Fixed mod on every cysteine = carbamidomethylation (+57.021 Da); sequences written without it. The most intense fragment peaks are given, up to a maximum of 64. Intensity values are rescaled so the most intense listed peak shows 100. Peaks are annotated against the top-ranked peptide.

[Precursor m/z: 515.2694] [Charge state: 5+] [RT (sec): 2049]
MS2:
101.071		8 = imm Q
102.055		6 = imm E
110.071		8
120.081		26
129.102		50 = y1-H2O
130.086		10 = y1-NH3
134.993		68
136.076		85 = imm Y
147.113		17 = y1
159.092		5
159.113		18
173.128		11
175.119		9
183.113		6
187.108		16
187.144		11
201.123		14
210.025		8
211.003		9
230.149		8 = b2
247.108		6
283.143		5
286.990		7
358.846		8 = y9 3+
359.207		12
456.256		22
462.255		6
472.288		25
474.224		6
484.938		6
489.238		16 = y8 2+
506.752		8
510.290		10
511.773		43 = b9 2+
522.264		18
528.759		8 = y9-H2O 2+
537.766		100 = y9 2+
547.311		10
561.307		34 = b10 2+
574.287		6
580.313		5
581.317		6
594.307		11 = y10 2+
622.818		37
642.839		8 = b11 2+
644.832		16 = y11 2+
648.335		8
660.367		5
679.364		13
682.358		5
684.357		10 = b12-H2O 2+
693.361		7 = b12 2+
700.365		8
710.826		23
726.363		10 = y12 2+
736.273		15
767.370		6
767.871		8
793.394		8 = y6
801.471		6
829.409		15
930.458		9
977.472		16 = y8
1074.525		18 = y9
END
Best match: TKGQPREPQVYTLPPSREEMTK [90%]
Formula: C111H182N32O36S
Calculated monoisotopic mass: 2571.3115 Da
Precursor mass error: -0.4 ppm
Intensity explained: 49%
Backbone bonds with an ion: 9 of 21
Precursor neutral mass: 2571.311 Da
Order not shown by the fragments: T1-K2, G3-Q9, P15-S16, R17-T21

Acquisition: Source species: Homo sapiens. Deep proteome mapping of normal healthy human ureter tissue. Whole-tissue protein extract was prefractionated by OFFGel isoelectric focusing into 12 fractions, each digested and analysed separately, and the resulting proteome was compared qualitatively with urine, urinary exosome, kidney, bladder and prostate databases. Conditions of this sample: run type: fraction series; material: ureter tissue; clinical group: healthy; extract: whole tissue protein extract, OFFGel isoelectric focusing prefractionation, tryptic digest; method: Q Exactive, 120 min reversed-phase gradient, DDA; fraction: OFFGel fraction 8. The protease used was trypsin. Precursors were fragmented using HCD.